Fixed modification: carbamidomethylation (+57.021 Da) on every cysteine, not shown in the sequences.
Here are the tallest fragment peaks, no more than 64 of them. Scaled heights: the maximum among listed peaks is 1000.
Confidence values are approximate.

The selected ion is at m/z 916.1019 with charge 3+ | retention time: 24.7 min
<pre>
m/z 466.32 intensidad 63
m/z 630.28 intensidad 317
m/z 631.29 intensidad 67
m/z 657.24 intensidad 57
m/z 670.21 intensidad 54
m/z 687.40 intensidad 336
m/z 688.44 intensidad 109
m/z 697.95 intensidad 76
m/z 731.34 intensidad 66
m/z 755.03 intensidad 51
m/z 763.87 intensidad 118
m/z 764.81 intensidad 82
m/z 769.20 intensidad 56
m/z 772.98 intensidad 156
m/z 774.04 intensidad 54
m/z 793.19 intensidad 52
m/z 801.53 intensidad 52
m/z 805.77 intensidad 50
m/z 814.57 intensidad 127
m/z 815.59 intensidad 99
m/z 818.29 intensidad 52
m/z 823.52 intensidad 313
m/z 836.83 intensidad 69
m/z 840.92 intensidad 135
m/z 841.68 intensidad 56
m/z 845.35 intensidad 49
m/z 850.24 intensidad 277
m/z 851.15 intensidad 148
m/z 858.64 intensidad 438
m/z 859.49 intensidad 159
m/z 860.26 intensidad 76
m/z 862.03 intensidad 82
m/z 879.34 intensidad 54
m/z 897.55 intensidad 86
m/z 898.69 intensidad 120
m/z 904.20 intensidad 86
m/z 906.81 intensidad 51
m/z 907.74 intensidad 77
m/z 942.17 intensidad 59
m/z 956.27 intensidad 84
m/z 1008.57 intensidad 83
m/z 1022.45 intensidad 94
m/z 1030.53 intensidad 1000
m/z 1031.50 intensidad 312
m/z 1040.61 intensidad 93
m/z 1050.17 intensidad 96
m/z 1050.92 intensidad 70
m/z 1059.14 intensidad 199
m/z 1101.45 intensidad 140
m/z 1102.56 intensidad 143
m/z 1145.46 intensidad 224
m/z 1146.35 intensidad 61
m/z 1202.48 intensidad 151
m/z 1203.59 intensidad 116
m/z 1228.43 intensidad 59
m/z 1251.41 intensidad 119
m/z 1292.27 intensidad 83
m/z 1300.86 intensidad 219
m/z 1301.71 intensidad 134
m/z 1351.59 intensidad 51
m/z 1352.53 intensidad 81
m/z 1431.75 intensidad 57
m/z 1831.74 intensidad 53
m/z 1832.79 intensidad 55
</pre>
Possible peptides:
1. KNNTTQPGDTAGMEVTADPSTPEGTVK (99%)
Calculated mass: 2745.2763 Da | Precursor error: +2.7 ppm | Share of listed intensity explained: 66% | Bond coverage: 11 of 26 | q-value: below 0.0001
Fragment ions:
y6: 630.28
y7: 731.34
y8: 818.29
y10: 1030.53
y11: 1101.45
y12: 1202.48
y17²⁺: 845.35
y23²⁺: 1145.46
b6: 687.40
b15²⁺: 772.98
b16²⁺: 823.52
b17²⁺: 858.64
b18: 1831.74
b20²⁺: 1008.57
b21²⁺: 1059.14
b25²⁺: 1251.41
y9-H2O: 897.55
b6-NH3: 670.21
b15-H2O²⁺: 763.87
b16-H2O²⁺: 814.57
b21-H2O²⁺: 1050.17
b17-H2O²⁺ or b17-NH3²⁺: 850.24
b9 or b19-H2O²⁺: 956.27
b26²⁺ or y26-H2O²⁺: 1300.86
y6 isotope: 631.29
b6 isotope: 688.44
y10 isotope: 1031.50
y12 isotope: 1203.59
b18 isotope: 1832.79

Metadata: Taxonomy: Eubacterium limosum. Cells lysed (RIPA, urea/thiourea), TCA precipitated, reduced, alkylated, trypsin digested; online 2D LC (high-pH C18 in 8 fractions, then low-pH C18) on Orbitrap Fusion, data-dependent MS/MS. The sample: strain: ATCC 8486; genome: CP019962.1; material: cells; treatment: gamma-butyrobetaine as growth substrate; dose: 50 mM; medium: defined anaerobic low salt medium. The digest was prepared with trypsin. The spectra were recorded on Orbitrap Fusion. Fragment m/z values are accurate only to about 0.5.